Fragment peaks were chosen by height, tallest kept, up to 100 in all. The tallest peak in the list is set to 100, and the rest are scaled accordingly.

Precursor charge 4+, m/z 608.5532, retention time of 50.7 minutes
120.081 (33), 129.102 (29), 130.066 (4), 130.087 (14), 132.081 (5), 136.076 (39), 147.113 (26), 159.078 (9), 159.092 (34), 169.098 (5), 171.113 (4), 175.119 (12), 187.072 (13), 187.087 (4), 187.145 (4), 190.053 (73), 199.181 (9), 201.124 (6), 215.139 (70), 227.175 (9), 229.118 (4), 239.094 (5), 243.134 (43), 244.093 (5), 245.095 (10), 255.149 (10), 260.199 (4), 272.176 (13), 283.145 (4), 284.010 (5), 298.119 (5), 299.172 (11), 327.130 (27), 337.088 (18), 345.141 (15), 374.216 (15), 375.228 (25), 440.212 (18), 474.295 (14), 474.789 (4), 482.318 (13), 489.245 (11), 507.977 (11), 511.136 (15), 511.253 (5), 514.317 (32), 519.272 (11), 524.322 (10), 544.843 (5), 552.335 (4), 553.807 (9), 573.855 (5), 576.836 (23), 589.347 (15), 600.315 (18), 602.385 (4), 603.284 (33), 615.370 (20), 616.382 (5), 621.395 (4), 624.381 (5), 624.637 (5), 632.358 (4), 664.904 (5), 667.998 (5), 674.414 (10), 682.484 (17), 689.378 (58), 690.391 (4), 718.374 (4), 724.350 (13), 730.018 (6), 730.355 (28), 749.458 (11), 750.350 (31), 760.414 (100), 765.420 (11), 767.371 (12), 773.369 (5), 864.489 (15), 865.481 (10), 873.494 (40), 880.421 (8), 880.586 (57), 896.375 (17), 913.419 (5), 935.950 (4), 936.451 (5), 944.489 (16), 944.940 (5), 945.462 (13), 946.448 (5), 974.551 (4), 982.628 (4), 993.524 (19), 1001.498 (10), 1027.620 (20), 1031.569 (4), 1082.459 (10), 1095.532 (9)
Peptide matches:
* IEWLESHQ[Deamidated]DADIEDFKAKKK: possible, 50%
* IEWLESHQDADIEDFKAKKK at M+1: unlikely, 5%
The 1 Da shift has two readings: isotope or deamidation.
Fragment assignments under the best match:
  120.081 imm(F)
  129.102 y1-H2O
  130.087 y1-NH3
  147.113 y1
  159.092 imm(W)
  215.139 a2
  243.134 b2
  730.355 y18^3
  773.369 y19^3
  936.451 y16-H2O^2
  945.462 y16^2

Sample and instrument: Origin (species): Homo sapiens. The peptides come from proteins digested with trypsin. Fragmentation mode: HCD.